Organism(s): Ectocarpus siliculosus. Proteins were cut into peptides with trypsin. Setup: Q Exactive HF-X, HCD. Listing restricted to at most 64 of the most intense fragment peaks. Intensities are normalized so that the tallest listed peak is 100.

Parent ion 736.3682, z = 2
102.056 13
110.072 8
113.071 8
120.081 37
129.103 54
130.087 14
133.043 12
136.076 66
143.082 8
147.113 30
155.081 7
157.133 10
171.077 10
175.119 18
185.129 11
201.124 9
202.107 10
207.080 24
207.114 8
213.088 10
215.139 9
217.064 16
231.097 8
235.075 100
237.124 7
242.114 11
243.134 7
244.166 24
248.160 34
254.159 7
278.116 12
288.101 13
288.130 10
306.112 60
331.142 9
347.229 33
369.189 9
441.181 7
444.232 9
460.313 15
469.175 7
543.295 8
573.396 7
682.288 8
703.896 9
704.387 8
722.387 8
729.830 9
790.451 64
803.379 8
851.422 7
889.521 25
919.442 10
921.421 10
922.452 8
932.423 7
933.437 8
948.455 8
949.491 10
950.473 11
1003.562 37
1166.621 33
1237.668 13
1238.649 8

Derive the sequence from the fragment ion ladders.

Charge 2+ and m/z 736.3682 put the neutral mass of the precursor at 1470.722 Da.

The y ladder begins at 19.018 (water plus a proton) and is read from the C-terminus:
y1 147.113: +128.095 = K
y2 248.160: +101.047 = T
y3 347.229: +99.069 = V
y4 460.313: +113.084 = L/I
y5 573.396: +113.083 = L/I
y7 790.451: +217.055 = a gap consistent with C(+57.02) + G
y8 889.521: +99.070 = V
y9 1003.562: +114.041 = N
y10 1166.621: +163.059 = Y
y11 1237.668: +71.047 = A
Final y -> MH+: 234.06 = a gap consistent with M(+15.99) + S

With a proton (1.007) as the starting point, the b ladder from the N-terminus reads:
b2 235.075: +234.068 = a gap consistent with M(+15.99) + S
b3 306.112: +71.037 = A
b4 469.175: +163.063 = Y
b6 682.288: +213.113 = a gap consistent with G + R, or N + V

These steps get as far as [gap 234.068]AYNV[gap 217.055]LLVTK, leaving the gaps open. Mass does not tell L from I, so L stands for either.

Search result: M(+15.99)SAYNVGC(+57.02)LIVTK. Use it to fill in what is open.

M(+15.99)S accounts for the 234.068 gap (calc. 234.067).
GC(+57.02) accounts for the 217.055 gap (calc. 217.052).
Calculated mass 1470.721 Da; observed 1470.722 Da.

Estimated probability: 99%
Peak labels: 129.103 is y1-H2O | 130.087 is y1-NH3 | 133.043 is immonium C(cam) | 136.076 is immonium Y | 147.113 is y1 | 171.077 is b2-CH4SO | 201.124 is int VT | 207.080 is a2 | 217.064 is b2-H2O | 235.075 is b2 | 242.114 is b3-CH4SO | 248.160 is y2 | 278.116 is a3 | 288.101 is b3-H2O | 306.112 is b3 | 331.142 is int GC(+57.02)L | 347.229 is y3 | 441.181 is a4 | 460.313 is y4 | 469.175 is b4 | 573.396 is y5 | 682.288 is b6 | 790.451 is y7 | 889.521 is y8 | 1003.562 is y9 | 1166.621 is y10 | 1237.668 is y11